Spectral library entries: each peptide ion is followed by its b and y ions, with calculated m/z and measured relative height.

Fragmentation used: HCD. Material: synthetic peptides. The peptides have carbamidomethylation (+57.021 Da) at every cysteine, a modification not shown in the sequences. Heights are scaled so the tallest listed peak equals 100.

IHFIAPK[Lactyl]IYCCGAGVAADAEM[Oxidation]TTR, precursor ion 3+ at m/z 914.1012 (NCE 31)
175.119 100 y1
251.150 11 b2
276.167 1 y2
327.150 9 y5^2+
340.200 10 b6^2+
377.214 2 y3
398.219 22 b3
420.182 3 y7^2+
440.258 8 b7^2+
496.800 2 b8^2+
511.303 20 b4
524.250 11 y4
582.340 28 b5
633.293 7 y13^2+
713.308 4 y14^2+
724.329 20 y6
879.509 7 b7
910.393 12 y8
915.955 1 b16^2+
951.474 9 b17^2+
981.431 30 y9
992.593 11 b8
1031.456 1 y18^2+
1080.499 5 y10
1109.027 2 b20^2+
1137.521 11 y11
1155.656 9 b9
1182.545 1 b21^2+
1208.558 1 y12
1265.579 10 y13
1425.610 5 y14
1475.717 3 b11
1901.940 1 b17

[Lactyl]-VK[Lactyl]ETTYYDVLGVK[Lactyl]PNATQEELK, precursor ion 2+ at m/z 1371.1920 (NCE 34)
147.113 11 y1
172.097 6 b1
260.197 6 y2
372.213 100 b2
501.255 68 b3
518.282 8 y4
602.303 23 b4
646.341 13 y5
747.388 16 y6
818.425 12 y7
866.414 7 b6
1029.521 70 y9
1229.637 42 y10
1385.727 20 y12
1498.811 8 y13

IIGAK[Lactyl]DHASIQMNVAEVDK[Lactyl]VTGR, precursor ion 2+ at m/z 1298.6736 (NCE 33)
175.119 20 y1
227.175 5 b2
232.140 17 y2
284.197 11 b3
333.188 33 y3
355.234 10 b4
432.257 19 y4
555.350 9 b5
632.373 100 y5
670.377 14 b6
747.400 34 y6
807.436 48 b7
846.468 27 y7
878.473 49 b8
963.989 8 y17^2+
965.505 35 b9
975.511 16 y8
1046.548 45 y9
1078.589 14 b10
1145.616 16 y10
1206.648 17 b11
1259.659 35 y11
1390.699 32 y12
1451.731 6 b13
1518.758 49 y13
1631.842 15 y14
1718.874 34 y15
1789.911 21 y16
1926.970 7 y17

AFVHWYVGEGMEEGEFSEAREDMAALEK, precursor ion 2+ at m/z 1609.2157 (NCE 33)
318.181 10 b3
455.240 100 b4
641.319 60 b5
662.354 14 y6
777.381 12 y7
804.383 72 b6
903.451 37 b7
1089.515 14 b9
1133.562 18 y10

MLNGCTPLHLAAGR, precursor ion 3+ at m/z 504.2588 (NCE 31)
175.119 35 y1
232.140 12 y2
245.132 92 b2
303.178 11 y3
312.682 8 y6^2+
374.215 38 y4
417.751 37 y8^2+
468.275 27 y9^2+
487.299 67 y5
548.290 26 y10^2+
576.801 74 y11^2+
624.358 34 y6
633.822 93 y12^2+
640.318 4 b12^2+
677.275 1 b6
690.364 21 y13^2+
737.442 4 y7
834.494 100 y8
935.542 26 y9
1137.554 2 b10
1152.594 1 y11

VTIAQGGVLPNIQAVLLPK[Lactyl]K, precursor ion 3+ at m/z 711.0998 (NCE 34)
147.113 5 y1
201.123 11 b2
314.207 7 b3
347.229 8 y2
385.245 6 b4
444.282 100 y3
513.303 4 b5
557.366 24 y4
570.325 1 b6
627.346 4 b7
646.900 3 y11^2+
670.450 17 y5
726.414 9 b8
769.518 12 y6
839.499 12 b9
840.555 18 y7
968.614 8 y8
1050.594 7 b11
1081.698 3 y9
1163.678 3 b12
1195.741 1 y10
1292.794 5 y11

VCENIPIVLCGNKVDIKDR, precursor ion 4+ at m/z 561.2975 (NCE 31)
175.119 58 y1
209.624 1 y3^2+
260.106 34 b2
266.166 13 y4^2+
290.146 6 y2
373.214 4 y6^2+
389.149 11 b3
402.208 8 y10^3+
418.241 10 y3
437.261 4 y7^2+
439.903 2 y11^3+
494.283 2 y8^2+
503.192 43 b4
522.793 12 y9^2+
531.325 24 y4
542.971 60 y14^3+
602.809 68 y10^2+
616.276 38 b5
646.352 15 y5
659.351 100 y11^2+
708.885 70 y12^2+
713.329 28 b6
749.381 1 b13^2+
765.427 10 y13^2+
813.953 77 y14^2+
826.413 17 b7
870.495 4 y15^2+
873.515 7 y7
925.481 2 b8
927.517 5 y16^2+
987.558 1 y8
1044.580 3 y9
1204.610 6 y10

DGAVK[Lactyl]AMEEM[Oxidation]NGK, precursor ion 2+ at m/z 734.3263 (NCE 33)
147.113 9 y1
173.056 40 b2
204.134 7 y2
244.093 100 b3
318.177 11 y3
343.161 14 b4
465.213 12 y4
543.277 9 b5
563.249 6 y9^2+
594.255 13 y5
612.784 2 y10^2+
614.314 6 b6
723.298 13 y6
854.338 31 y7
925.375 52 y8
1125.491 28 y9
1224.560 5 y10

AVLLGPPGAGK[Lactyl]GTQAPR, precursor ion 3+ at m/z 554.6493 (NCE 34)
171.113 67 b2
172.108 2 y3^2+
175.119 36 y1
272.172 35 y2
284.197 52 b3
343.209 14 y3
397.281 4 b4
415.230 4 y7^2+
454.302 3 b5
471.267 22 y4
556.296 41 y11^2+
572.315 14 y5
604.823 100 y12^2+
629.337 84 y6
633.333 13 y13^2+
829.453 11 y7
886.474 31 y8
957.511 11 y9
1014.533 30 y10
1111.585 89 y11
1265.660 4 y13

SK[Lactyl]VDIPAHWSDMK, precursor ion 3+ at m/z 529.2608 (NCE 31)
147.113 100 y1
278.153 93 y2
288.155 83 b2
308.171 1 b5^2+
387.224 32 b3
393.180 4 y3
402.179 32 y6^2+
437.697 21 y7^2+
480.212 13 y4
486.224 63 y8^2+
502.251 9 b4
542.766 20 y9^2+
597.301 10 b10^2+
600.279 10 y10^2+
615.335 16 b5
649.814 5 y11^2+
666.292 23 y5
720.335 1 b12^2+
783.425 3 b7
803.350 17 y6
874.388 10 y7
920.484 1 b8
971.440 67 y8
1199.551 4 y10
1308.622 2 b11

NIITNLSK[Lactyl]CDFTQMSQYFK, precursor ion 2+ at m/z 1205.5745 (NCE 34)
147.113 28 y1
228.134 100 b2
294.181 23 y2
341.218 39 b3
442.266 20 b4
585.303 18 y4
672.335 42 y5
803.376 24 y6
1032.482 20 y8
1231.599 43 b10
1294.577 17 y10

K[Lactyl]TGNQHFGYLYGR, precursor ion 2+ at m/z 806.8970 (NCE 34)
175.119 97 y1
232.140 26 y2
302.171 18 b2
395.204 21 y3
508.288 16 y4
656.315 17 y11^2+
706.839 26 y12^2+
728.373 86 y6
738.353 14 b6
875.441 100 y7
885.421 11 b7
1012.500 59 y8
1105.506 11 b9
1140.558 16 y9
1311.623 35 y11
1412.671 15 y12

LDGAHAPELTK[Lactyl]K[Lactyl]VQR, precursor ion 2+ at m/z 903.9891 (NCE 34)
175.119 6 y1
229.118 2 b2
286.140 3 b3
303.178 2 y2
357.177 2 b4
402.246 2 y3
494.236 17 b5
565.273 26 b6
602.362 2 y4
621.856 1 y9^2+
725.904 6 y11^2+
789.934 3 y13^2+
791.368 1 b8
802.478 2 y5
847.447 1 y14^2+
903.526 5 y6
1016.610 7 y7
1145.652 3 y8
1242.705 100 y9
1313.742 33 y10
1450.801 3 y11

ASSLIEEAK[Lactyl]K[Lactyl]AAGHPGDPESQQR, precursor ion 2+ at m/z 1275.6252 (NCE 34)
175.119 8 y1
359.193 6 b4
431.236 3 y3
472.277 5 b5
518.268 10 y4
730.362 6 b7
744.363 100 y6
801.399 5 b8
859.390 4 y7
916.412 4 y8
1001.515 4 b9
1013.465 68 y9
1039.990 5 y18^2+
1150.524 6 y10
1201.631 3 b10
1207.545 16 y11
1278.582 15 y12
1349.619 15 y13
1400.727 3 b13
1537.786 10 b14
1549.735 12 y14
1749.851 2 y15
1806.887 10 b17
1820.889 2 y16